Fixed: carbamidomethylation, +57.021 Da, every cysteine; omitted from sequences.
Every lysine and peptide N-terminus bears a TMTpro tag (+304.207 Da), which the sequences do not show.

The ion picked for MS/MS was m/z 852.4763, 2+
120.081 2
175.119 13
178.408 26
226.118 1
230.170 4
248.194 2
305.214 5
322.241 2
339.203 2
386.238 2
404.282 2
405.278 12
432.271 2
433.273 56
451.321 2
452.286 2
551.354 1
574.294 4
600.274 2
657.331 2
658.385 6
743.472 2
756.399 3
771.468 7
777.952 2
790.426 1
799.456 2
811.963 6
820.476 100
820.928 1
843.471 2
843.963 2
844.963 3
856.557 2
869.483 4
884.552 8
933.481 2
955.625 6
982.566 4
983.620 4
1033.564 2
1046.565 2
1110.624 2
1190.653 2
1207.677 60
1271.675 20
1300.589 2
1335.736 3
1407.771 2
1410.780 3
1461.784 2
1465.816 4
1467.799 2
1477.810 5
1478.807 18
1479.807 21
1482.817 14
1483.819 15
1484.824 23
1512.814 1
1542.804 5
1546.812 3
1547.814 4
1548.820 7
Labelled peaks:
175.119	y1
305.214	cleaved tag
339.203	int. PQL
405.278	a1
433.273	b1
452.286	int. PQLI
551.354	int. PQLIV
574.294	y5
657.331	y6-64
658.385	b3
743.472	a4
756.399	y7-64
771.468	b4
820.476	precursor-64^2
843.471	precursor-18^2
843.963	precursor-17^2
856.557	a5
869.483	y8-64
884.552	b5
933.481	y8
955.625	a6
982.566	y9-64
983.620	b6
1046.565	y9
1110.624	y10-64
1207.677	y11-64
1271.675	y11
1512.814	b11-17
Peptide call: QPQLIVM[+15.9949]GNLDR (high)
PTMs: oxidation on M7
Elemental formula: C67[13C]7H127N19[15N]2O22S
Calculated mass: 1702.9361 Da
Mass error: +1.2 ppm
Explained intensity: 63%
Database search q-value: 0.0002
Source protein: Protocadherin-1 (PCDH1, Q08174)
Residues: 229-240
Protein's organism: Homo sapiens
Neutral mass: 1702.938 Da

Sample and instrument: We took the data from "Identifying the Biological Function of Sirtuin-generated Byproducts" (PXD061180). Origin (species): Homo sapiens. The sample: strain: HCT116; material: cell lysate; extract: soluble fraction after 48-58 °C heat gradient; multiplexed treatments: water control, O-acetyl-ADP-ribose, ADP-ribose, nicotinamide, NAD, AMP (1 mM each). The proteins had been digested by trypsin. Precursors were fragmented using HCD; instrument: Orbitrap Fusion Lumos.